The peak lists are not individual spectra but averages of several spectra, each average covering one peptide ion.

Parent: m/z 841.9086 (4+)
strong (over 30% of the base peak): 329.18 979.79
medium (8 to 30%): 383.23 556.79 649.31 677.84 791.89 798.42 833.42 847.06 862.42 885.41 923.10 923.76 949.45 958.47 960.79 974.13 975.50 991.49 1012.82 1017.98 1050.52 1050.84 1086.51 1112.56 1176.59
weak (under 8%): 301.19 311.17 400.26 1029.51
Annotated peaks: {"y5": 649.31, "y7 +NV": 862.42, "y8 +L": 975.50, "y9 +H": 1112.56, "y9(2+)": 556.79, "y12(2+) +GGQ": 677.84, "y14(2+) +VE": 791.89, "y17(2+) +EAD": 949.45, "y18(2+) +H": 1017.98, "y19(2+) +H": 1086.51, "y22(3+) +GYF": 847.06, "y23(3+) +D": 885.41, "y24(3+) +L": 923.10, "y25(3+) +L": 960.79, "y26(3+) +G": 979.79, "y27(3+) +V": 1012.82, "y28(3+) +L": 1050.52, "b3 +TNL": 329.18, "y7-CH4SO": 798.42, "y8-NH3": 958.47, "b3-H2O": 311.17, "b10-NH3": 1029.51, "b11-NH3": 1176.59, "a3": 301.19, "y28(3+) M+1": 1050.84}
Possible identities:
- TNLVGLLDGYFHHEADVEGGQHLNVNVM[Oxidation]NR: 99%
Modifications: oxidation on M28 | Molecular formula: C145H222N44O47S | Matched intensity: 86% | Backbone bonds with an ion: 16 of 29

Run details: The sample is from Escherichia coli. Spectra were acquired by HCD fragmentation.